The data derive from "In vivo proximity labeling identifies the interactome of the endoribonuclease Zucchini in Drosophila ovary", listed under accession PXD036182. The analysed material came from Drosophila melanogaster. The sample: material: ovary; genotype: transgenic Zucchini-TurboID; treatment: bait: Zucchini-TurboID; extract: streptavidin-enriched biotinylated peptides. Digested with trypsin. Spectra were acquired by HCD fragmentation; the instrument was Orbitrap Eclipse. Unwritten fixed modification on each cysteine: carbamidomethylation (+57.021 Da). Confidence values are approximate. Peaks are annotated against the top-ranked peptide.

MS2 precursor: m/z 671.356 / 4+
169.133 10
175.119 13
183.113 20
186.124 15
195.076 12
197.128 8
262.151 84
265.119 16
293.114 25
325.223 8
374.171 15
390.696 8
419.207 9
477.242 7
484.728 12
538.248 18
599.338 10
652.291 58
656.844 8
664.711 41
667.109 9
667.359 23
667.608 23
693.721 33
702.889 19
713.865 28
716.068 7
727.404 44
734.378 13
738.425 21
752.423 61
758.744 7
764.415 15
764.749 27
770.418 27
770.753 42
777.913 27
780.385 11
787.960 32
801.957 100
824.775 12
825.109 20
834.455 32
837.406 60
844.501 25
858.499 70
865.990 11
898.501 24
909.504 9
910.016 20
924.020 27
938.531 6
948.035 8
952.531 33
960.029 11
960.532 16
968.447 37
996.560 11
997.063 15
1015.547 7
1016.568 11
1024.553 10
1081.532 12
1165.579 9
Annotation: y1 +R = 175.119; y2 +S = 262.151; y10++ = 656.844; y11++ +N = 713.865; y12++ +K = 777.913; y13++ +I = 834.455; y14++ +K = 898.501; y14+++ = 599.338; y15++ +V = 948.035; y16++ +P = 996.560; y16+++ = 664.711; y17+++ +S = 693.721; y18+++ +T = 727.404; y19+++ +E = 770.418; y20+++ +Y = 824.775; b3 +(-17.03)-QVY = 374.171; a2 = 183.113; internal PVK = 325.223; y19+++ isotope = 770.753; y20+++ isotope = 825.109; y16++ isotope = 997.063
ID: (-17.03)-QVYETSPVKIKNFGIWLRYDSR
ID confidence: 0.99
Close rivals: none close
Explained intensity: 36%
Bonds covered: 13 of 21
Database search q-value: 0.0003
Organism: Drosophila melanogaster